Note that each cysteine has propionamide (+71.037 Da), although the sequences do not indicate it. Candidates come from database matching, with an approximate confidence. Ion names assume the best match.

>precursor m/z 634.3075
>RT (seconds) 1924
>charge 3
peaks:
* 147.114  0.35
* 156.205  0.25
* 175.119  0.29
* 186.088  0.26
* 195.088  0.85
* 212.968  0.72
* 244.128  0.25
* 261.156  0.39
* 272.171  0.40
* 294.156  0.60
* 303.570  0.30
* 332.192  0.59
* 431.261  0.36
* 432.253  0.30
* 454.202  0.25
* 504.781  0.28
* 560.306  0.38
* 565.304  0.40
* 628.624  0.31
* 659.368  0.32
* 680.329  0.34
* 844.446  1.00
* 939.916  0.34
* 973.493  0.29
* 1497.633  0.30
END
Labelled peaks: y1 +K = 147.114 | y2 +N = 261.156 | y3 +A = 332.192 | y4 +V = 431.261 | y5 +E = 560.306 | y6 +V = 659.368 | y8 +GQ = 844.446 | y9 +E = 973.493 | b2 +GH = 195.088 | b3 +V = 294.156 | b6 +TGI = 565.304 | b7 +D = 680.329 | y2-NH3 = 244.128 | precursor-NH3³⁺ = 628.624 | int GQ = 186.088
Likeliest peptide: GHVTGIDM[+15.9949]TEGQVEVANK
ID confidence: 0.99
Molecular formula: C78H129N23O30S | Theoretical neutral mass: 1899.8996 Da | Share of listed intensity explained: 66% | From protein: Arsenite methyltransferase (AS3MT, A0A3Q1N140) | Organism: Bos taurus | Observed mass: 1899.901 Da | Order not fixed by the main ion series: G1-H2, T4-I6, M8-T9, G11-Q12

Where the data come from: Sample source (organism): Bos taurus. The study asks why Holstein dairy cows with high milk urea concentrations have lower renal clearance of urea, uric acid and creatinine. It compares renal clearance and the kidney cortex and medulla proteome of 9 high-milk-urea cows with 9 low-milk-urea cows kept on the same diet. The proteins were cleaved with trypsin. MS used: Q Exactive HF.